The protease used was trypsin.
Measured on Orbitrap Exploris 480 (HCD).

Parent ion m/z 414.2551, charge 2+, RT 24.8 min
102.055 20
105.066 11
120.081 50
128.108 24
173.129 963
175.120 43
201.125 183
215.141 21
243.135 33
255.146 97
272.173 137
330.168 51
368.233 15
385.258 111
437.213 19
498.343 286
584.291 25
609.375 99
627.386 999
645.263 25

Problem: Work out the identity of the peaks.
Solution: {"102.055": "immonium E", "173.129": "a(2)", "175.120": "y(1)", "201.125": "b(2)", "215.141": "int(IE-CO)", "243.135": "int(IE)", "255.146": "y(2)-NH3", "272.173": "y(2)", "330.168": "b(3)", "368.233": "y(3)-NH3", "385.258": "y(3)", "498.343": "y(4)", "609.375": "y(5)-H2O", "627.386": "y(5)"}

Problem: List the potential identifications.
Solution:
1. SIELLPR 99%

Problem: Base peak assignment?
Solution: At m/z 627.386: y(5), corresponding to the last 5 residues (ELLPR), charge 1+.

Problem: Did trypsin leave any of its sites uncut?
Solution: No missed cleavages.

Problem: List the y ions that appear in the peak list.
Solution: y1, y2, y3, y4 and y5.